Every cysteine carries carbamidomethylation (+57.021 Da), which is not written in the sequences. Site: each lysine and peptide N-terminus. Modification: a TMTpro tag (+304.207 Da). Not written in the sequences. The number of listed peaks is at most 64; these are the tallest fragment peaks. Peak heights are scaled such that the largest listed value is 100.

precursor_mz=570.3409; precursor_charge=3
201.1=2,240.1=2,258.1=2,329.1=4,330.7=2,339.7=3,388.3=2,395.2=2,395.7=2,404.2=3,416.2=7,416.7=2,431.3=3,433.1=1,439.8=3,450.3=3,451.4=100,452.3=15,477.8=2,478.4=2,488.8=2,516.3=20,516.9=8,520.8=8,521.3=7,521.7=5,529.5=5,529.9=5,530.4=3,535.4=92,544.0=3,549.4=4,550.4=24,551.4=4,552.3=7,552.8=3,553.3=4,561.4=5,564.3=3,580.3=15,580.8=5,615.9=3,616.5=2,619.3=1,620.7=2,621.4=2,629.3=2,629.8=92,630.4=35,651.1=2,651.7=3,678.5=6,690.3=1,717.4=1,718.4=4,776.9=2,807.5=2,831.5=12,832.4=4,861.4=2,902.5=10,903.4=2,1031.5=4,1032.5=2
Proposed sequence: GALGDIAEQVK [probable]
Modified residues: only the fixed ones; Elemental formula: C63[13C]14H131N15[15N]4O23; Precursor mass error: -0.4 ppm; Bonds covered: 6 of 10; Order not shown by the fragments: G1-D5
Annotated peaks: 339.7 y3^2+, 404.2 y4^2+, 439.8 y5^2+, 451.4 y1, 452.3 y1 isotope, 516.3 b8^2+, 550.4 y2, 551.4 y2 isotope, 580.3 b9^2+, 629.8 b10^2+, 678.5 y3, 718.4 b5, 807.5 y4, 831.5 b6, 832.4 b6 isotope, 902.5 b7, 903.4 b7 isotope, 1031.5 b8, 1032.5 b8 isotope

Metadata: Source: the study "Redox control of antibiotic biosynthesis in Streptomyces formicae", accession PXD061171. Derived from Streptomyces formicae. Conditions of this sample: material: whole-cell biomass; medium: SFM agar; time: 5 days growth. The digest was prepared with trypsin. MS/MS on Orbitrap Eclipse, fragmentation by CID. Expect fragment mass errors of up to 0.5 m/z.